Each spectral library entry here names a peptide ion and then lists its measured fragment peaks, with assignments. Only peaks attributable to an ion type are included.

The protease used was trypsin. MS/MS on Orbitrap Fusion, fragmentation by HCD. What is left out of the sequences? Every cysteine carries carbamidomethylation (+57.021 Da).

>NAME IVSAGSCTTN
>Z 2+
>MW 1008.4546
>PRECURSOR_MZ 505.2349
m/z,Intensität,Zuordnung
133.0428,0.059,imm. C(cam)
133.0605,0.893,y1+
159.0762,0.046,internal SA
185.0916,0.049,internal TT-H2O
185.1644,1.000,a2+
187.1072,0.042,internal VS
203.1022,0.062,internal TT
213.1593,0.463,b2+
216.0975,0.083,y2-H2O+
217.0815,0.132,y2-NH3+
234.1080,0.285,y2+
262.0852,0.041,internal CT
282.1810,0.044,b3-H2O+
300.1914,0.083,b3+
303.1296,0.077,internal SAGS
335.1554,0.041,y3+
353.2181,0.047,b4-H2O+
497.2715,0.041,b6-H2O+
END
Match probability: 99%